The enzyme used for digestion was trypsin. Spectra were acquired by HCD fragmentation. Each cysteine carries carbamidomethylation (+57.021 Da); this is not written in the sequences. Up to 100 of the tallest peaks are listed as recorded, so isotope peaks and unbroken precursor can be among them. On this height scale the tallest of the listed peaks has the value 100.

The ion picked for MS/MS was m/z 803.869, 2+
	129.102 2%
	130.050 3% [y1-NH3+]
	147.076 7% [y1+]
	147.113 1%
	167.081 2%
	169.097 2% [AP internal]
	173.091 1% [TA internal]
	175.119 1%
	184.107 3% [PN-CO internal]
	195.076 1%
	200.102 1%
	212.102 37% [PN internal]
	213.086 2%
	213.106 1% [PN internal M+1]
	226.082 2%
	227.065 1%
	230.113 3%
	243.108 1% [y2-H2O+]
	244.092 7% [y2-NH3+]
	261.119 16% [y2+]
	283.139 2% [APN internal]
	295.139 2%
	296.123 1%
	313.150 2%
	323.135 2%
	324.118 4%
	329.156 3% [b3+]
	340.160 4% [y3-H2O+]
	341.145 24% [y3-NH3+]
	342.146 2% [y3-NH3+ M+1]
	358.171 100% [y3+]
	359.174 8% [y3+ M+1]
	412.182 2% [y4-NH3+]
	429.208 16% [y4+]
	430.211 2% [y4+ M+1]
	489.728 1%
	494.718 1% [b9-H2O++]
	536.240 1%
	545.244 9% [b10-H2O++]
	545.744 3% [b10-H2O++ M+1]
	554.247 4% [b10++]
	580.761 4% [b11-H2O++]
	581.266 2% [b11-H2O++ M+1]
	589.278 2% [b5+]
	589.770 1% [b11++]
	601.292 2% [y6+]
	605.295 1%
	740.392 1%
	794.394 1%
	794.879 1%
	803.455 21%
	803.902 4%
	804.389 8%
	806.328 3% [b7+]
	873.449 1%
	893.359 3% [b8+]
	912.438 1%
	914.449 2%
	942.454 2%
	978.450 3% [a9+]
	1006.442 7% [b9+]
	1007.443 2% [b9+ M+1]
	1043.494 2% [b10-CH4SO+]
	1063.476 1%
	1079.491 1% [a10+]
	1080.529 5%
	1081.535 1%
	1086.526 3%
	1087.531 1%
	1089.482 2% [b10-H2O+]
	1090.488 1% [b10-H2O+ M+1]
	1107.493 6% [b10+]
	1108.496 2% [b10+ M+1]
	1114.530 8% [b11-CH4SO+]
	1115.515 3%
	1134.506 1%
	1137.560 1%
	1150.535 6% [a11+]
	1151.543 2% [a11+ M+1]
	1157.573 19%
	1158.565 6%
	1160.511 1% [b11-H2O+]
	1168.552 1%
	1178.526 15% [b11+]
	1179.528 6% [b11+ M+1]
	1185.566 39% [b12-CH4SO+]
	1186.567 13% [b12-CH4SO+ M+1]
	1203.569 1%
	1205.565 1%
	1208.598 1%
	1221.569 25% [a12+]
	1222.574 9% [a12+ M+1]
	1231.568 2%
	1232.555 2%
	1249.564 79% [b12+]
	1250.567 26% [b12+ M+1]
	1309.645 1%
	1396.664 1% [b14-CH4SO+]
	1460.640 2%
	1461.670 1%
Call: RGDLM(+15.99)GCSITAAPNQ - almost certain
Modified residues: oxidation on M5
Chemical formula: C63H107N21O24S2
Explained intensity: 81%
Bond coverage: 10 of 14
Organism: Stylophora pistillata
Specificity: one end was not made by the enzyme
Residues the ladder does not order: R1-D3, L4-M5, G6-C7